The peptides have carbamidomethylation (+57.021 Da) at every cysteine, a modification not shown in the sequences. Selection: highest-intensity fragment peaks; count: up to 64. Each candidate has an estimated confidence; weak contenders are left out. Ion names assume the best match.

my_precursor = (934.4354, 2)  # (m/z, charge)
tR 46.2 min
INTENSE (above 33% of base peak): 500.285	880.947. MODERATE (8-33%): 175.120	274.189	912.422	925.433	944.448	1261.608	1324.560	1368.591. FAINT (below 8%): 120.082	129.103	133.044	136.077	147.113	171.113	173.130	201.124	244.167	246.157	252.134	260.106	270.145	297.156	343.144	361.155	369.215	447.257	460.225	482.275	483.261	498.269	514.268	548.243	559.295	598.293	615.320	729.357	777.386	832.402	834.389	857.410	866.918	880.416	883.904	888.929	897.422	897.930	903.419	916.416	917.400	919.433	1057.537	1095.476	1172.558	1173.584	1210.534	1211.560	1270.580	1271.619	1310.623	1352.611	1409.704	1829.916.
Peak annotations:
133.044: immonium C(cam)
173.130: a2+
175.120: y1+
201.124: b2+
260.106: CV internal
274.189: y2+
343.144: b3-H2O+
361.155: b3+
460.225: b4+
482.275: y4-H2O+
483.261: y4-NH3+
500.285: y4+
559.295: b5+
729.357: y6+
857.410: y7+
925.433: precursor-H2O++
944.448: y8+
1057.537: y9+
1368.591: b12+
Best candidate: VTCVVVDISQNDPEVR with a calcium ion in place of two protons (+37.947 Da); the site is not settled [probable]

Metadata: The sample analysed here came from Homo sapiens. The sample was digested using trypsin. Fragmentation by HCD; spectra measured on Q Exactive.